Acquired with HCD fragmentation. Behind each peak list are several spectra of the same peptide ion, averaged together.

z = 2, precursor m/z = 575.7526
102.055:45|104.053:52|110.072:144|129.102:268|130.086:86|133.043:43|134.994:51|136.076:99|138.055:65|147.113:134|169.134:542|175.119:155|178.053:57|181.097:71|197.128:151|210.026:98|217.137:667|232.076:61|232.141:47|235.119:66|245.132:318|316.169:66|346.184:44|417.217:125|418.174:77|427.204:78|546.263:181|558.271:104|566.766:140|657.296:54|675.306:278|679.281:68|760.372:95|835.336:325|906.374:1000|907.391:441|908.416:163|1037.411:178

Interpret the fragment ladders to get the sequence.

Precursor m/z 575.7526, charge 2+, neutral mass 1149.491 Da.

Starting from water plus a proton (19.018), the y series reads from the C-terminus:
y1 175.119: +156.101 = R
y2 232.141: +57.022 = G
y3 346.184: +114.043 = N
y4 417.217: +71.033 = A
y5 546.263: +129.046 = E
y6 675.306: +129.043 = E
y 835.336: +160.030 = a gap consistent with C + G
y 906.374: +71.038 = A
y 1037.411: +131.037 = M
Subtract the last y ion from the whole peptide (MH+): 113.09 = L/I

b series, reading in from the N-terminus, initial value a proton (1.007):
b2 245.132: +244.125 = a gap consistent with F + P, or L/I + M
b3 316.169: +71.037 = A

Putting the steps together: LMA(160.030 Da)EEANGR. This is not a full sequence. Each L may be isoleucine.

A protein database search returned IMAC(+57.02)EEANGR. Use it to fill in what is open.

160.030: C(+57.02), 160.031 by calculation
The peptide's calculated mass is 1149.491 Da.

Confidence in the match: 0.99
Peak labels:
102.06  imm(E)
104.05  imm(M)
133.04  imm(C(cam))
175.12  y1
217.14  a2
232.08  AC(+57.02) internal
232.14  y2
245.13  b2
316.17  b3
346.18  y3
417.22  y4
418.17  y7^2+
546.26  y5
657.30  y6-H2O
675.31  y6
835.34  y7
906.37  y8
907.39  y8 isotope
1037.41  y9